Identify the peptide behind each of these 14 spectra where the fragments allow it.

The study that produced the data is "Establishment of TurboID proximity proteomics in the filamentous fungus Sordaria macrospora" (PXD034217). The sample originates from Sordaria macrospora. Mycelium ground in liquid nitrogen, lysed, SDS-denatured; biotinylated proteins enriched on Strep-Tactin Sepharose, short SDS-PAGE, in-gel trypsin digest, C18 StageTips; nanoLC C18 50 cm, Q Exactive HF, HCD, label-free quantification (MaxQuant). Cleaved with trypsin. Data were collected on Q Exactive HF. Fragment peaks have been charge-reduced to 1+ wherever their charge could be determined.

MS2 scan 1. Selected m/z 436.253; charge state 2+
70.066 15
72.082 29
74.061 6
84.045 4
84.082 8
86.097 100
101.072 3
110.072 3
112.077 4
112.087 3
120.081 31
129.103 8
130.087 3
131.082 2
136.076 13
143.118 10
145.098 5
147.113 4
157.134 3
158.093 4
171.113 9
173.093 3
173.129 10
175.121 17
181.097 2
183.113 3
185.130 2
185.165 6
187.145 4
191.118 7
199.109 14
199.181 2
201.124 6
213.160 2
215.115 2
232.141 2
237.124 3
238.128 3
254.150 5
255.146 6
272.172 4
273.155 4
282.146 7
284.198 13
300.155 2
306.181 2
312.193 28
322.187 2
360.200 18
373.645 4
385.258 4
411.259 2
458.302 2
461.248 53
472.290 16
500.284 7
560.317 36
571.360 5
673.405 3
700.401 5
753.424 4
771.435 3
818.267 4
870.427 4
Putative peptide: [Formyl]-VALVTGAGR - 85%
Mods: formylation on the N-terminus | Elemental formula: C37H66N12O12 | Explained intensity: 62% | Bond coverage: 6 of 8 | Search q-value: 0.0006 | Measured neutral mass: 870.491 Da | Order not shown by the fragments: V1-A2, G6-A7
Explained peaks:
| m/z | ion |
|---|---|
| 72.082 | imm V |
| 74.061 | imm T |
| 86.097 | imm L/I |
| 112.087 | imm R-NH3 |
| 157.134 | internal AL-CO |
| 158.093 | y(1)-NH3 |
| 171.113 | a(2) |
| 173.129 | internal VT-CO |
| 175.121 | y(1) |
| 181.097 | b(2)-H2O |
| 183.113 | internal VT-H2O |
| 185.130 | internal AL |
| 185.165 | internal LV-CO |
| 199.109 | b(2) |
| 201.124 | internal VT |
| 213.160 | internal LV |
| 215.115 | y(2)-NH3 |
| 232.141 | y(2) |
| 284.198 | a(3) |
| 312.193 | b(3) |
| 360.200 | y(4) |
| 411.259 | b(4) |
| 461.248 | y(5) |
| 560.317 | y(6) |
| 673.405 | y(7) |

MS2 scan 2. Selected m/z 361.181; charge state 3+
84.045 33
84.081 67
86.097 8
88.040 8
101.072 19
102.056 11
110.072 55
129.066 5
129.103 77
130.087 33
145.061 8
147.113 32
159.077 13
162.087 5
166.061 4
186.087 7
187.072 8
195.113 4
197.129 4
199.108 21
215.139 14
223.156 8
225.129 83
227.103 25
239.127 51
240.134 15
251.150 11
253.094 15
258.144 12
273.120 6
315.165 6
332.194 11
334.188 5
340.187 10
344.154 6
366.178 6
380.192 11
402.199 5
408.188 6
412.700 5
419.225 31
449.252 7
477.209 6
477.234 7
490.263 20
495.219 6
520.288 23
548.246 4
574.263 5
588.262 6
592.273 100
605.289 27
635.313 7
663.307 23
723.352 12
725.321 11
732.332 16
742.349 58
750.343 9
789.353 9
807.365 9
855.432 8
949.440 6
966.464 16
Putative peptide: PELHDASGQK - 99%
Mods: none | Elemental formula: C45H72N14O17 | Explained intensity: 81% | Bond coverage: 8 of 9 | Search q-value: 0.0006 | Measured neutral mass: 1080.521 Da | Termini: one end was not made by the enzyme | Order not shown by the fragments: P1-E2
Explained peaks:
| m/z | ion |
|---|---|
| 84.045 | imm E-H2O |
| 84.081 | imm K-NH3 |
| 86.097 | imm L/I |
| 88.040 | imm D |
| 101.072 | imm Q |
| 102.056 | imm E |
| 110.072 | imm H |
| 129.103 | y(1)-H2O |
| 130.087 | y(1)-NH3 |
| 145.061 | internal SG |
| 147.113 | y(1) |
| 159.077 | internal AS |
| 186.087 | internal GQ |
| 187.072 | internal DA |
| 199.108 | a(2) |
| 223.156 | internal LH-CO |
| 227.103 | b(2) |
| 239.127 | b(4)^2 |
| 251.150 | internal LH |
| 253.094 | internal HD |
| 258.144 | y(2)-NH3 |
| 273.120 | internal SGQ |
| 315.165 | y(3)-NH3 |
| 332.194 | y(3) |
| 340.187 | b(3) |
| 344.154 | internal ASGQ |
| 366.178 | internal LHD |
| 380.192 | internal ELH |
| 402.199 | y(4)-NH3 |
| 419.225 | y(4) |
| 490.263 | y(5) |
| 495.219 | internal ELHD |
| 574.263 | b(5)-H2O |
| 588.262 | y(6)-NH3 |
| 592.273 | b(5) |
| 605.289 | y(6) |
| 635.313 | a(6) |
| 663.307 | b(6) |
| 725.321 | y(7)-NH3 |
| 732.332 | b(7)-H2O |
| 742.349 | y(7) |
| 750.343 | b(7) |
| 789.353 | b(8)-H2O |
| 807.365 | b(8) |
| 855.432 | y(8) |
| 966.464 | y(9)-H2O |

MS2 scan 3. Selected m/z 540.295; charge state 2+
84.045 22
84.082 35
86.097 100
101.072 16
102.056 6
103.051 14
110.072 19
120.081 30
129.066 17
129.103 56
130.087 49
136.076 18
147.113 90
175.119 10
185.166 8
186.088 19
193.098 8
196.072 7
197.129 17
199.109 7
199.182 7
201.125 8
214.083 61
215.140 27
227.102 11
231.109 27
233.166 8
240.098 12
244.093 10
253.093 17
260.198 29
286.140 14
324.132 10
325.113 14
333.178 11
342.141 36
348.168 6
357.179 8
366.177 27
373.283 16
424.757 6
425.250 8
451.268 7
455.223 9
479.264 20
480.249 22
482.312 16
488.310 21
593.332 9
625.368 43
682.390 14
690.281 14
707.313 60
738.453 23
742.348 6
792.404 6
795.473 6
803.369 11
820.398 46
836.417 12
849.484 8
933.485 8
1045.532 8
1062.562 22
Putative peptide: [Formyl]-GQQLHDILK - 85%
Mods: formylation on the N-terminus | Elemental formula: C47H78N14O15 | Explained intensity: 69% | Bond coverage: 7 of 8 | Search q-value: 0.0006 | Measured neutral mass: 1078.575 Da | Order not shown by the fragments: G1-Q2
Explained peaks:
| m/z | ion |
|---|---|
| 84.045 | imm Q-NH3 |
| 84.082 | imm K-NH3 |
| 86.097 | imm L/I |
| 101.072 | imm Q |
| 110.072 | imm H |
| 129.103 | y(1)-H2O |
| 130.087 | y(1)-NH3 |
| 147.113 | y(1) |
| 186.088 | a(2) |
| 196.072 | b(2)-H2O |
| 214.083 | b(2) |
| 253.093 | internal HD |
| 260.198 | y(2) |
| 324.132 | b(3)-H2O |
| 325.113 | b(3)-NH3 |
| 342.141 | b(3) |
| 366.177 | internal LHD |
| 373.283 | y(3) |
| 424.757 | y(7)-H2O^2 |
| 425.250 | y(7)-NH3^2 |
| 455.223 | b(4) |
| 479.264 | internal LHDI |
| 488.310 | y(4) |
| 625.368 | y(5) |
| 690.281 | b(6)-NH3 |
| 707.313 | b(6) |
| 738.453 | y(6) |
| 792.404 | a(7) |
| 803.369 | b(7)-NH3 |
| 820.398 | b(7) |
| 849.484 | y(7)-NH3 |
| 933.485 | b(8) |

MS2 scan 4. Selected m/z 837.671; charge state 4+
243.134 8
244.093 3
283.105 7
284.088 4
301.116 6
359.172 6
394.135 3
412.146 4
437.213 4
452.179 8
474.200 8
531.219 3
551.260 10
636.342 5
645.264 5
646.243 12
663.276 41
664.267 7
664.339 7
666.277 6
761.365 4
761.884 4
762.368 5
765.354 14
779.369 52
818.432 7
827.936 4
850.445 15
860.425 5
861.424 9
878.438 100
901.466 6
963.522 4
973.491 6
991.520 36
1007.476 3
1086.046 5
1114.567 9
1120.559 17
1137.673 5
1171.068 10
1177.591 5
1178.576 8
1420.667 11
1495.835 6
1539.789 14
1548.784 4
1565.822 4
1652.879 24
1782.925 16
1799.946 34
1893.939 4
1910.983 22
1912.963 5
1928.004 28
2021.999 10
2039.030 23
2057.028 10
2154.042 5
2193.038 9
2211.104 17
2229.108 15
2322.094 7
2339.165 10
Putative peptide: IEQQFQAFKEGFHELIPQD[Carbamidomethyl]LINVFDER - 25%
Measured neutral mass: 3346.655 Da
Explained peaks:
| m/z | ion |
|---|---|
| 243.134 | b(2) |
| 761.365 | y(6)-H2O |
| 779.369 | y(6) |
| 860.425 | b(14)^2 |
| 901.466 | y(22)^3 |
| 973.491 | b(16)^2 |
| 1086.046 | b(18)^2 |
| 1114.567 | y(18)^2 |
| 1120.559 | b(9) |
| 1177.591 | y(9) |
| 1928.004 | b(16)-H2O |
| 2154.042 | b(18)-NH3 |
| 2211.104 | y(18)-NH3 |
| 2339.165 | y(19)-NH3 |

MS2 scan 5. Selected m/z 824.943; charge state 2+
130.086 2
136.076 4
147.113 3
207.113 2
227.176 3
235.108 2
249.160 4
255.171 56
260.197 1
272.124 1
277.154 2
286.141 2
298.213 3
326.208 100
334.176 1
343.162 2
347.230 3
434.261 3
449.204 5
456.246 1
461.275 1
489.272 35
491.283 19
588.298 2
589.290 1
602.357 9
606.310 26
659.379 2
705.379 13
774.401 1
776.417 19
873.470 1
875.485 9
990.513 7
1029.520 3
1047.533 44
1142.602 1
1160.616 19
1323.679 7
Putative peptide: VEFLLGQINITC[Carbamidomethyl]NK - 40%
Measured neutral mass: 1647.871 Da
Explained peaks:
| m/z | ion |
|---|---|
| 130.086 | y(1)-NH3 |
| 147.113 | y(1) |
| 461.275 | a(4) |
| 489.272 | b(4) |
| 602.357 | b(5) |
| 659.379 | b(6) |
| 990.513 | y(8) |
| 1029.520 | y(9)-H2O |
| 1047.533 | y(9) |
| 1142.602 | y(10)-H2O |
| 1160.616 | y(10) |

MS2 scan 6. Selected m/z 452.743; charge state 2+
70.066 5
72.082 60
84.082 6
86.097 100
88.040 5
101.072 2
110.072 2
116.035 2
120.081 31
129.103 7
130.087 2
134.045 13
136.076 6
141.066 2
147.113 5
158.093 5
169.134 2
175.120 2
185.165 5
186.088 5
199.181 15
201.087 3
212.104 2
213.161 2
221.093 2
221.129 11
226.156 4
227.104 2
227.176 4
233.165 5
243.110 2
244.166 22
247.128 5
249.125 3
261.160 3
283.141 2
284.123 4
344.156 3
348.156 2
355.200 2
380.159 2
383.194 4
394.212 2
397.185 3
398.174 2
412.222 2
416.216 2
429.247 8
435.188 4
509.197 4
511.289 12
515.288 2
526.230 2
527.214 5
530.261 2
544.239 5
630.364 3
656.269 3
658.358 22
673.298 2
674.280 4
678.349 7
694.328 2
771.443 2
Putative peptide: KPADVFLD - 95%
Mods: none | Elemental formula: C42H65N9O13 | Explained intensity: 62% | Bond coverage: 5 of 7 | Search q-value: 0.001 | Measured neutral mass: 903.471 Da | Termini: one end was not made by the enzyme | Order not shown by the fragments: K1-P2, A3-D4
Explained peaks:
| m/z | ion |
|---|---|
| 70.066 | imm P |
| 72.082 | imm V |
| 84.082 | imm K-NH3 |
| 86.097 | imm L/I |
| 88.040 | imm D |
| 116.035 | y(1)-H2O |
| 120.081 | imm F |
| 134.045 | y(1) |
| 226.156 | b(2) |
| 233.165 | internal FL-CO |
| 247.128 | y(2) |
| 261.160 | internal FL |
| 284.123 | internal PAD |
| 383.194 | internal PADV |
| 394.212 | b(4)-H2O |
| 412.222 | b(4) |
| 511.289 | b(5) |
| 530.261 | internal PADVF |
| 630.364 | a(6) |
| 658.358 | b(6) |
| 771.443 | b(7) |

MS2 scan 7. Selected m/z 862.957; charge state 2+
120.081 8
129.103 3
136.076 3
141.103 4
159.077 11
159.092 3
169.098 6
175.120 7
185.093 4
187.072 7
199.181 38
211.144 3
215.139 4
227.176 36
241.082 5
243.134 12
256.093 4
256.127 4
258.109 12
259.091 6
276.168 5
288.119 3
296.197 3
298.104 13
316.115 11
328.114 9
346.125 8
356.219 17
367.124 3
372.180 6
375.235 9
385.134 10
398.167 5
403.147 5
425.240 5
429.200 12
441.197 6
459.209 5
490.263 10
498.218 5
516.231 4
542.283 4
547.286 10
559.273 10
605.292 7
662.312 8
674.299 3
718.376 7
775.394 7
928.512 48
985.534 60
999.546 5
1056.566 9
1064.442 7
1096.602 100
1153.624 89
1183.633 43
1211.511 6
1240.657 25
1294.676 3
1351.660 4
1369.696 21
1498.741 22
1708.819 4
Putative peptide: ILEE[Carbamidomethyl]SPAPLLDDVTR - 70%
Measured neutral mass: 1723.899 Da
Explained peaks:
| m/z | ion |
|---|---|
| 141.103 | internal PA-CO |
| 169.098 | internal PA |
| 175.120 | y(1) |
| 185.093 | internal SP |
| 199.181 | a(2) |
| 211.144 | internal PL |
| 215.139 | internal LE-CO |
| 227.176 | b(2) |
| 243.134 | internal LE |
| 276.168 | y(2) |
| 288.119 | internal EE[Carbamidomethyl]-CO |
| 298.104 | internal EE[Carbamidomethyl]-H2O |
| 316.115 | internal EE[Carbamidomethyl] |
| 356.219 | b(3) |
| 375.235 | y(3) |
| 385.134 | internal EE[Carbamidomethyl]S-H2O |
| 403.147 | internal EE[Carbamidomethyl]S |
| 429.200 | internal LEE[Carbamidomethyl] |
| 490.263 | y(4) |
| 516.231 | internal LEE[Carbamidomethyl]S |
| 542.283 | b(4) |
| 605.292 | y(5) |
| 718.376 | y(6) |
| 928.512 | y(8) |
| 999.546 | y(9) |
| 1096.602 | y(10) |
| 1183.633 | y(11) |
| 1369.696 | y(12) |
| 1498.741 | y(13) |

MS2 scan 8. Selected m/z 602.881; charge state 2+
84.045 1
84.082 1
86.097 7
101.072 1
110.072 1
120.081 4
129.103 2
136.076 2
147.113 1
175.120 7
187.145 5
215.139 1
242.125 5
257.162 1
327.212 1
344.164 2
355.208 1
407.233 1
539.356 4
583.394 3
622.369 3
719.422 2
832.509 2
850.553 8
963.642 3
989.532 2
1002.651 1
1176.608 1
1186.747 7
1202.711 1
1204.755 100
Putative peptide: [Formyl]-GRLPAVPIVVR - 80%
Measured neutral mass: 1203.747 Da
Explained peaks:
| m/z | ion |
|---|---|
| 86.097 | imm L/I |
| 175.120 | y(1) |
| 242.125 | b(2) |
| 257.162 | y(2)-NH3 |
| 327.212 | a(3) |
| 355.208 | b(3) |
| 583.394 | y(5) |
| 622.369 | b(6) |
| 719.422 | b(7) |
| 832.509 | b(8) |
| 850.553 | y(8) |
| 963.642 | y(9) |
| 1204.755 | parent |

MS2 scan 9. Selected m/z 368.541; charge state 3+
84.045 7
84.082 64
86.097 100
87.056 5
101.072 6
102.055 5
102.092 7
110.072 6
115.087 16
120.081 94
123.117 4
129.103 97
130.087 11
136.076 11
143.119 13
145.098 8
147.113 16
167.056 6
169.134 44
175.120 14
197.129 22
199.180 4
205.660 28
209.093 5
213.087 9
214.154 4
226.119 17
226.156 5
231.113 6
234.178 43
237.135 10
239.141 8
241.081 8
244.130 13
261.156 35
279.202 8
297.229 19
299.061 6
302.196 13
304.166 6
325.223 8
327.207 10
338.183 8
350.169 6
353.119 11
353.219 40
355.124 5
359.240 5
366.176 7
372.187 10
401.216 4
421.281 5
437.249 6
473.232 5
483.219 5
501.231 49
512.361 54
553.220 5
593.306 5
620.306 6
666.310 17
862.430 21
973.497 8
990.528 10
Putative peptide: IKPVFT[Formyl]ENK - 85%
Mods: formylation on T6 | Elemental formula: C51H82N12O15 | Explained intensity: 52% | Bond coverage: 5 of 8 | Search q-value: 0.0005 | Measured neutral mass: 1102.601 Da | Order not shown by the fragments: P3-V4, F5-E7
Explained peaks:
| m/z | ion |
|---|---|
| 84.045 | imm E-H2O |
| 84.082 | imm K-NH3 |
| 86.097 | imm L/I |
| 87.056 | imm N |
| 102.055 | imm E |
| 120.081 | imm F |
| 129.103 | y(1)-H2O |
| 130.087 | y(1)-NH3 |
| 147.113 | y(1) |
| 244.130 | y(2)-NH3 |
| 261.156 | y(2) |
| 325.223 | internal KPV |
| 372.187 | y(3)-H2O |
| 421.281 | b(4)-NH3 |
| 501.231 | y(4)-H2O |
| 666.310 | y(5) |
| 862.430 | y(7) |
| 973.497 | y(8)-NH3 |
| 990.528 | y(8) |

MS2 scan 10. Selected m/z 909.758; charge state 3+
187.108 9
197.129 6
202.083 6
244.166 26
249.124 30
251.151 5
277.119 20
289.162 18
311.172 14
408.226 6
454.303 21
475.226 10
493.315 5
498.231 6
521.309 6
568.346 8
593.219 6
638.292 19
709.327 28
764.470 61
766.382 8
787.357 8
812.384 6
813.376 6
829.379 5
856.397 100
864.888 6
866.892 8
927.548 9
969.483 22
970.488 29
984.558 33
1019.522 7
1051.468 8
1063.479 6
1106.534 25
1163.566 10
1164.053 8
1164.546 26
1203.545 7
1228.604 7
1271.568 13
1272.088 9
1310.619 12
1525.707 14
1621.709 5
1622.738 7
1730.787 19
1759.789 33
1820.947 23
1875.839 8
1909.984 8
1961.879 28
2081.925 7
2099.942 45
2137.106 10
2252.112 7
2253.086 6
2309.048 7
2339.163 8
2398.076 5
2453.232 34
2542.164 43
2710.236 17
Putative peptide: SVGSAGGIHSFSDSQFGHIFAYGENR - 90%
Mods: none | Elemental formula: C120H171N35O39 | Explained intensity: 34% | Bond coverage: 12 of 25 | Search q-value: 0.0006 | Measured neutral mass: 2726.252 Da | Termini: one end was not made by the enzyme | Order not shown by the fragments: S1-V2, G3-H9, S10-D13, S14-Q15, G23-E24, N25-R26
Explained peaks:
| m/z | ion |
|---|---|
| 187.108 | b(2) |
| 289.162 | y(2) |
| 475.226 | y(4) |
| 498.231 | b(7)-H2O |
| 638.292 | y(5) |
| 709.327 | y(6) |
| 766.382 | b(9) |
| 856.397 | y(7) |
| 969.483 | y(8) |
| 1106.534 | y(9) |
| 1163.566 | y(10) |
| 1271.568 | b(14)-H2O |
| 1310.619 | y(11) |
| 1525.707 | y(13) |
| 1621.709 | b(17) |
| 1622.738 | y(14)-H2O |
| 1961.879 | y(17) |
| 2081.925 | y(18)-NH3 |
| 2309.048 | y(21)-NH3 |

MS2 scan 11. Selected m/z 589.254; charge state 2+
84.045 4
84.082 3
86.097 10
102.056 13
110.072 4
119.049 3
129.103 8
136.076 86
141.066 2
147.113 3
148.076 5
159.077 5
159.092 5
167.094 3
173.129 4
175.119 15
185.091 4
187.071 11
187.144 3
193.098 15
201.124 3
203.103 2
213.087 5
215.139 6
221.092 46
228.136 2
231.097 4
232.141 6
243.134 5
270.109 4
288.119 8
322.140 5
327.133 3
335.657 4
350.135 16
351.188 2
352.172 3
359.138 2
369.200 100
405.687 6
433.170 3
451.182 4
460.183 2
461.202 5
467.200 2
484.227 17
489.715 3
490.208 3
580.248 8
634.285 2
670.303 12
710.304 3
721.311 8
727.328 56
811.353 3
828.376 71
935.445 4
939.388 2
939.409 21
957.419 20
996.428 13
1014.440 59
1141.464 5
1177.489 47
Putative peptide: YGETGWDH[Carbamidomethyl]R - 75%
Measured neutral mass: 1176.493 Da
Explained peaks:
| m/z | ion |
|---|---|
| 84.045 | imm E-H2O |
| 102.056 | imm E |
| 110.072 | imm H |
| 136.076 | imm Y |
| 141.066 | internal TG-H2O |
| 159.077 | internal TG |
| 159.092 | imm W |
| 175.119 | y(1) |
| 187.071 | internal GE |
| 193.098 | a(2) |
| 203.103 | internal ET-CO |
| 213.087 | internal ET-H2O |
| 221.092 | b(2) |
| 231.097 | internal ET |
| 270.109 | internal GET-H2O |
| 288.119 | internal GET |
| 322.140 | a(3) |
| 335.657 | y(4)^2 |
| 350.135 | b(3) |
| 351.188 | y(2)-H2O |
| 352.172 | y(2)-NH3 |
| 359.138 | internal GWD |
| 369.200 | y(2) |
| 405.687 | y(6)-H2O^2 |
| 433.170 | b(4)-H2O |
| 451.182 | b(4) |
| 460.183 | internal TGWD |
| 467.200 | y(3)-NH3 |
| 484.227 | y(3) |
| 580.248 | parent-H2O^2 |
| 670.303 | y(4) |
| 710.304 | y(5)-NH3 |
| 727.328 | y(5) |
| 811.353 | y(6)-NH3 |
| 828.376 | y(6) |
| 939.409 | y(7)-H2O |
| 957.419 | y(7) |
| 996.428 | y(8)-H2O |
| 1014.440 | y(8) |

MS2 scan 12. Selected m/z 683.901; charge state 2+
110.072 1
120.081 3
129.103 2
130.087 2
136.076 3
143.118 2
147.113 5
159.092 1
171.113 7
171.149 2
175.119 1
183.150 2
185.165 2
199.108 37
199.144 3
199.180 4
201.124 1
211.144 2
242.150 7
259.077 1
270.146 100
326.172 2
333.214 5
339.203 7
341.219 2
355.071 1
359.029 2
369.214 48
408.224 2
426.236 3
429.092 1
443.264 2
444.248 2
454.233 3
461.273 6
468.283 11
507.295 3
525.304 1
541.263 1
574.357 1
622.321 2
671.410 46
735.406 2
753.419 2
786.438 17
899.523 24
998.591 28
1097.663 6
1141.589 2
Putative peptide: [Formyl]-AVAVVIDPIQSVK - 90%
Mods: formylation on the N-terminus | Elemental formula: C62H107N15O19 | Explained intensity: 91% | Bond coverage: 10 of 12 | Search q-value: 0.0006 | Measured neutral mass: 1365.787 Da | Order not shown by the fragments: A1-V2, S11-V12
Explained peaks:
| m/z | ion |
|---|---|
| 129.103 | y(1)-H2O |
| 130.087 | y(1)-NH3 |
| 147.113 | y(1) |
| 171.113 | a(2) |
| 171.149 | internal VV-CO |
| 183.150 | internal PI-CO |
| 199.108 | b(2) |
| 199.144 | internal VV |
| 211.144 | internal PI |
| 242.150 | a(3) |
| 270.146 | b(3) |
| 326.172 | internal IDP |
| 333.214 | y(3) |
| 339.203 | internal PIQ |
| 341.219 | a(4) |
| 369.214 | b(4) |
| 426.236 | internal PIQS |
| 443.264 | y(4)-H2O |
| 444.248 | y(4)-NH3 |
| 454.233 | internal DPIQ |
| 461.273 | y(4) |
| 468.283 | b(5) |
| 525.304 | internal PIQSV |
| 574.357 | y(5) |
| 671.410 | y(6) |
| 786.438 | y(7) |
| 899.523 | y(8) |
| 998.591 | y(9) |
| 1097.663 | y(10) |

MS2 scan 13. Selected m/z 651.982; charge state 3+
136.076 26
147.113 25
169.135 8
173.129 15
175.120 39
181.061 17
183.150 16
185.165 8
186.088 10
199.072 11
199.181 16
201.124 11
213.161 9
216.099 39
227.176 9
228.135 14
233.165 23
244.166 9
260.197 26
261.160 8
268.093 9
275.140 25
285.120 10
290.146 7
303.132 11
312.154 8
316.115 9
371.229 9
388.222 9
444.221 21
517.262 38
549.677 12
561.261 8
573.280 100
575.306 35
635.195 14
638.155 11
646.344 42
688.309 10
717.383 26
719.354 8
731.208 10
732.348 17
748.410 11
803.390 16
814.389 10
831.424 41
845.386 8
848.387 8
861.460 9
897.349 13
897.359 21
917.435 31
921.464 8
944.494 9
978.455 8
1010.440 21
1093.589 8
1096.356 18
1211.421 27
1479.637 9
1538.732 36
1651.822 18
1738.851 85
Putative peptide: SQSLTNDELLNAAGEELK and a sodium ion in place of a proton (+21.982 Da), position not fixed by the fragments - 90%
Measured neutral mass: 1952.924 Da
Explained peaks:
| m/z | ion |
|---|---|
| 147.113 | y(1) |
| 173.129 | internal SL-CO |
| 186.088 | internal NA |
| 199.072 | b(2)-NH3 |
| 199.181 | internal LL-CO |
| 201.124 | internal SL |
| 216.099 | b(2) |
| 227.176 | internal LL |
| 228.135 | internal LN |
| 260.197 | y(2) |
| 285.120 | b(3)-H2O |
| 303.132 | b(3) |
| 316.115 | internal GEE |
| 371.229 | y(3)-H2O |
| 517.262 | b(5) |
| 575.306 | y(5) |
| 646.344 | y(6) |
| 717.383 | y(7) |
| 719.354 | y(13)^2 |
| 814.389 | y(8)-NH3 |
| 831.424 | y(8) |
| 897.359 | b(8) |
| 1010.440 | b(9) |
| 1538.732 | y(14) |
| 1651.822 | y(15) |
| 1738.851 | y(16) |

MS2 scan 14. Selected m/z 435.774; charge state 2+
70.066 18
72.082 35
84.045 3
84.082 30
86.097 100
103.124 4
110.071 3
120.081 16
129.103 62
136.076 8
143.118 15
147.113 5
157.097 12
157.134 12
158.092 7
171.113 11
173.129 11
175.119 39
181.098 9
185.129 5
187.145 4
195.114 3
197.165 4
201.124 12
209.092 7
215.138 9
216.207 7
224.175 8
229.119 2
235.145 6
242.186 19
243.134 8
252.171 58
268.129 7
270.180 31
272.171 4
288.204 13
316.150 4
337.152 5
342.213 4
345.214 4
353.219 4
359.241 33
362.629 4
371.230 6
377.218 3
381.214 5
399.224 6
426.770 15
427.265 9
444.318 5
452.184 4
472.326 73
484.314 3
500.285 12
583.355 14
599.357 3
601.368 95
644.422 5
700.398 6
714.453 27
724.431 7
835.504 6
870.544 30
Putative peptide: [Formyl]-KLELALR - 85% or K[Formyl]LELALR - 5%
Mods: formylation on the N-terminus | Elemental formula: C39H71N11O11 | Explained intensity: 71% | Bond coverage: 6 of 6 | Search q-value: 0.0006 | Measured neutral mass: 869.533 Da | Order not shown by the fragments: none
Explained peaks (best match):
| m/z | ion |
|---|---|
| 84.045 | imm E-H2O |
| 84.082 | imm K-NH3 |
| 86.097 | imm L/I |
| 129.103 | a(1) |
| 157.097 | b(1) |
| 157.134 | internal LA-CO |
| 158.092 | y(1)-NH3 |
| 175.119 | y(1) |
| 185.129 | internal LA |
| 215.138 | internal LE-CO |
| 242.186 | a(2) |
| 243.134 | internal LE |
| 252.171 | b(2)-H2O |
| 270.180 | b(2) |
| 288.204 | y(2) |
| 342.213 | y(3)-NH3 |
| 359.241 | y(3) |
| 371.230 | a(3) |
| 381.214 | b(3)-H2O |
| 399.224 | b(3) |
| 426.770 | parent-H2O^2 |
| 427.265 | parent-NH3^2 |
| 472.326 | y(4) |
| 601.368 | y(5) |
| 714.453 | y(6) |
| 870.544 | parent |